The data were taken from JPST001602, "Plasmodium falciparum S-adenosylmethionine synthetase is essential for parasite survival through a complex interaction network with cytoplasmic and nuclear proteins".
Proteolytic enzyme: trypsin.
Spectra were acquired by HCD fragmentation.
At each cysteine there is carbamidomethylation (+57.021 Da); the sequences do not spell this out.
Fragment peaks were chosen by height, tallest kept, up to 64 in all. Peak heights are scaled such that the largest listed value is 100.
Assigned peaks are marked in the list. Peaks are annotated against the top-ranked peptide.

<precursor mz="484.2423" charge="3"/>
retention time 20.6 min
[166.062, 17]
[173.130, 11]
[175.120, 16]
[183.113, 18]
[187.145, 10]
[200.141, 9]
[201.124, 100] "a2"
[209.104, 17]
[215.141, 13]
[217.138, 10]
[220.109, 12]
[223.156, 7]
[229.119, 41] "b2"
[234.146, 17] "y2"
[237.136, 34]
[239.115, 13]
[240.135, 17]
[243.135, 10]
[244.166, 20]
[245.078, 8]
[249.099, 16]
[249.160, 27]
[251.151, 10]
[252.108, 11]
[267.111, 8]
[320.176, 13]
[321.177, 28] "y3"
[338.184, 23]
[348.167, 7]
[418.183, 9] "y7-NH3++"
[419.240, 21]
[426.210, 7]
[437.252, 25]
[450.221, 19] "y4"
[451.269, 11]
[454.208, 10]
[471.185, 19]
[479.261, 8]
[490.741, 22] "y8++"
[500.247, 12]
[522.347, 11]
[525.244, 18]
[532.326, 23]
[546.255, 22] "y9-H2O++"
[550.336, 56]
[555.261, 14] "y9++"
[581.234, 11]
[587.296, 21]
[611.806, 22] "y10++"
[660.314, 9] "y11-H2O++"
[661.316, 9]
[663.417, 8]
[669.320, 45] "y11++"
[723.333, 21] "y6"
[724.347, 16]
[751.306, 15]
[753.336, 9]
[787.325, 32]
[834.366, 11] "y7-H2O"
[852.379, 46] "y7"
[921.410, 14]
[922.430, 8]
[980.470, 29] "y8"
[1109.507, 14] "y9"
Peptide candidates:
  IDLEKECIESSK: 99%
Elemental formula: C60H103N15O24S | Monoisotopic mass: 1449.7021 Da | Mass error: +2.0 ppm | Share of listed intensity explained: 39% | Bonds covered: 9 of 11 | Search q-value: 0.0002